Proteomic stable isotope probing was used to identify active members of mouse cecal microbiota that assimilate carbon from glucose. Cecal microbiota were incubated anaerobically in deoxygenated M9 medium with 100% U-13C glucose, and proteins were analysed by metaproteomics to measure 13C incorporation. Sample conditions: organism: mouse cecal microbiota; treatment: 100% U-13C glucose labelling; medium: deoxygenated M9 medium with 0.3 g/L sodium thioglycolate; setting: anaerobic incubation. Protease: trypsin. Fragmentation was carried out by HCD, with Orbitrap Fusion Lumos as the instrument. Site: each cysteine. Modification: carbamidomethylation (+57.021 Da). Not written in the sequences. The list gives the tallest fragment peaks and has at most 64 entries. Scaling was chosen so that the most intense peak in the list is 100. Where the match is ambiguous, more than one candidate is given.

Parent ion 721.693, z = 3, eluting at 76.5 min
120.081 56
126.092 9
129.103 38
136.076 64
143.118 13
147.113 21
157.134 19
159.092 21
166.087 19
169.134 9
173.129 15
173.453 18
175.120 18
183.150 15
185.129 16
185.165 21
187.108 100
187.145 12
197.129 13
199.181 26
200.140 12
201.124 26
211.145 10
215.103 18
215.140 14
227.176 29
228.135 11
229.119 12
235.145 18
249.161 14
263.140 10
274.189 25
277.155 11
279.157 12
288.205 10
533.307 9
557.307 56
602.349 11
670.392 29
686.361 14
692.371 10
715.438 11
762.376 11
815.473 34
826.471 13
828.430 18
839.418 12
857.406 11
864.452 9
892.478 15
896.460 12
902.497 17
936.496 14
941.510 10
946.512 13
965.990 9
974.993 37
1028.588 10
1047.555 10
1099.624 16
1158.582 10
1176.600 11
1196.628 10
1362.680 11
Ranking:
1) DVGTIDSLWEANMDLLDKK (prob. 0.90)
PTMs: none
Share of listed intensity explained: 25%
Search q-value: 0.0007
Precursor neutral mass: 2162.057 Da
Residues whose order the peaks leave open: D1-V2, G3-I5, D6-L8, A11-K18
Ions assigned: 187.108: a2 | 129.103: y1-H2O | 974.993: y17++ | 159.092: imm. W | 147.113: y1 | 215.103: b2 | 839.418: y14++ | 1362.680: y11 | 1176.600: y10 | 1158.582: y10-H2O | 1047.555: y9 | 965.990: y17-H2O++